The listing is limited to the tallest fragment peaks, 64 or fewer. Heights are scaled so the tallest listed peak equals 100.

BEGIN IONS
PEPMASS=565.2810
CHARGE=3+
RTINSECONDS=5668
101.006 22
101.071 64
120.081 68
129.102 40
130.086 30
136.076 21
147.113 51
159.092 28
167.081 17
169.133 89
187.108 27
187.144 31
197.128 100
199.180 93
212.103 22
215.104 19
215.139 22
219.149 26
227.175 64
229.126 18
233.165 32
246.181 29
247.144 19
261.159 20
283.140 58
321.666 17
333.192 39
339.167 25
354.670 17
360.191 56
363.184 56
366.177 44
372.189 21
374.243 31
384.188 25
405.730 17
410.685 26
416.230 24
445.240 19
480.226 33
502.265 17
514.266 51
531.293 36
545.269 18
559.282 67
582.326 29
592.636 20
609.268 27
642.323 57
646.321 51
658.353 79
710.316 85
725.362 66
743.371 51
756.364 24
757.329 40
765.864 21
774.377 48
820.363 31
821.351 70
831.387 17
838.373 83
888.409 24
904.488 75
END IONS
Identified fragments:
- y1 +K, 147.113
- y2 +W, 333.192
- y3 +M[+15.9949], 480.226
- y4 +E, 609.268
- y5 +T, 710.316
- y6 +Q, 838.373
- b2 +PV, 197.128
- b3 +Y, 360.191
- b5 +PG, 514.266
- b6 +Q, 642.323
- b7 +T, 743.371
- y1-H2O, 129.102
- y1-NH3, 130.086
- y3-CH4SO, 416.230
- y4-CH4SO, 545.269
- y5-CH4SO, 646.321
- y6-CH4SO, 774.377
- y6-H2O, 820.363
- y6-NH3, 821.351
- y6-H2O^2+, 410.685
- b7-H2O, 725.362
- a2, 169.133
- int. TL-CO, 187.144
- int. TL, 215.139
- int. PGQ, 283.140
- int. PGQT, 384.188
- imm(Q), 101.071
- imm(Y), 136.076
- imm(W), 159.092
Top candidate: PVYPGQTLQTEM[+15.9949]WK, near certain, 99%
Molecular formula: C77H116N18O23S
Monoisotopic mass: 1692.8181 Da
Matched intensity: 54%
Organism: Homo sapiens
Measured neutral mass: 1692.821 Da

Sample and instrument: The biological source of the sample is Homo sapiens. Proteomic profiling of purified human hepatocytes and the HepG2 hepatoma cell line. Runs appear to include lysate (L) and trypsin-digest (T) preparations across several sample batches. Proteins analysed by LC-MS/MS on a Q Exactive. Enzyme used for proteolysis: trypsin. Fragmentation: HCD.